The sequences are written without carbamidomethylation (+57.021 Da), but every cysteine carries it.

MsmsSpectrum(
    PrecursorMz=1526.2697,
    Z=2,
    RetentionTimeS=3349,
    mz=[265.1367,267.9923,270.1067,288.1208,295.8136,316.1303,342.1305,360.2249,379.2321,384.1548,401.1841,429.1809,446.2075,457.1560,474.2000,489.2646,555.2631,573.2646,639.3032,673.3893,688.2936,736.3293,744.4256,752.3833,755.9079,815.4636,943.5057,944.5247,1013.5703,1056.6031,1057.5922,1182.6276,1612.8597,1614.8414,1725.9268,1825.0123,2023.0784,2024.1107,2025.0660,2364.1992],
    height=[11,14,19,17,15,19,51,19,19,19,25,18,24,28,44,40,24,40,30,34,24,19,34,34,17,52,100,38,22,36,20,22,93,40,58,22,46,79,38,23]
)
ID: GTEWVDPEDPTVIAENELLGAAAAIEAAAK (very high, 99%)
PTMs: none; Chemical formula: C134H211N33O48; Theoretical neutral mass: 3050.5084 Da; Precursor mass error: +5.4 ppm; Share of listed intensity explained: 68%; Backbone bonds with an ion: 15 of 29; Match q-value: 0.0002; Order not shown by the fragments: G1-E3, P7-D9, P10-T11, A14-L18, G20-A21, A24-I25, A27-K30
Peak assignments:
943.5057: y11
1612.8597: y17
1725.9268: y18
815.4636: y9
342.1305: int. DPE
2023.0784: y21
474.2000: b4
573.2646: b5
489.2646: y5
1056.6031: y12
744.4256: y8
673.3893: y7
639.3032: int. PEDPTV
457.1560: int. DPED
401.1841: int. WVD
555.2631: b5-H2O
688.2936: b6
2364.1992: y24
1825.0123: y19
1182.6276: y24 2+
360.2249: y4
316.1303: int. EW
270.1067: b3-H2O
288.1208: b3

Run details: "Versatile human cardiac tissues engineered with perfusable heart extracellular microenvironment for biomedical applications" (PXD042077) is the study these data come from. In terms of species, the sample is from Sus scrofa domesticus. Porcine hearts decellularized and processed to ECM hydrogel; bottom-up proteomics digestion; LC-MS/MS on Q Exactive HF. The sample: material: decellularized heart extracellular matrix hydrogel. Peptides were generated by digestion with trypsin. These are HCD spectra acquired on Q Exactive HF.